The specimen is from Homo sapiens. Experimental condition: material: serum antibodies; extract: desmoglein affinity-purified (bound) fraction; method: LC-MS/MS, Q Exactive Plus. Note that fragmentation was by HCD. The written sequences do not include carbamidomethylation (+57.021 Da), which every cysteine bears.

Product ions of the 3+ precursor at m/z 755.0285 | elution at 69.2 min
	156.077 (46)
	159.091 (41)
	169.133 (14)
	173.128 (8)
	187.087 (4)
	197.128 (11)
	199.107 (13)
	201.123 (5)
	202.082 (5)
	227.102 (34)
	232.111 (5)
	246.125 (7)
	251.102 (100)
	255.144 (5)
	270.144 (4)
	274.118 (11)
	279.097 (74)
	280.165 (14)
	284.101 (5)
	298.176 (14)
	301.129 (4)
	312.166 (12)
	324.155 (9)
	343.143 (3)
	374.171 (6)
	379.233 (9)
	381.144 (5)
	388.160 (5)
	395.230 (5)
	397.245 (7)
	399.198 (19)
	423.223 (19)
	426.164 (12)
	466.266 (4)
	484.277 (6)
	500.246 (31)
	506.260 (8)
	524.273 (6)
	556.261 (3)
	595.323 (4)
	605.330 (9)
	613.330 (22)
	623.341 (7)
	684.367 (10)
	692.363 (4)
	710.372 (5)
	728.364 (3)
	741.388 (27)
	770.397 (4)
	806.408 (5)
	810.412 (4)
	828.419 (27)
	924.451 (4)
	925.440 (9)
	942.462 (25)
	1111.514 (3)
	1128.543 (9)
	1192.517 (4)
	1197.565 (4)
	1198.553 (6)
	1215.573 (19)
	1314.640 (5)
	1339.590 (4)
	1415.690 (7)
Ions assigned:
251.102: a2
279.097: b2
156.077: y1
159.091: immonium W
227.102: int PE
500.246: y5
828.419: y9
741.388: y8
942.462: y10
613.330: y6
423.223: int PEPV
399.198: y4
1215.573: y12
298.176: int PVT
280.165: int PVT-H2O
169.133: int PV-CO
199.107: int PE-CO
426.164: b3
312.166: y3
274.118: int SW
197.128: int PV
684.367: y7
925.440: y10-NH3
324.155: int PEP
1128.543: y11
173.128: int VT-CO
623.341: int PEPVTV
1415.690: y14
397.245: int PVTV
246.125: int SW-CO
524.273: int PEPVT
374.171: int FPE
1198.553: y12-NH3
484.277: int PVTVS
806.408: y16²⁺
201.123: int VT
255.144: y2
388.160: int SWN
1314.640: y13
202.082: int NS
595.323: y6-H2O
301.129: int WN
1197.565: y12-H2O
924.451: y10-H2O
810.412: y9-H2O
1111.514: y11-NH3
556.261: y11-NH3²⁺
Sequences that fit:
1. DYFPEPVTVSWNSGALTSGVH (99%)
Mods: none
Calculated mass: 2262.0593 Da
Mass error: +1.9 ppm
Matched intensity: 90%
Order not fixed by the main ion series: D1-Y2, P4-E5, P6-V7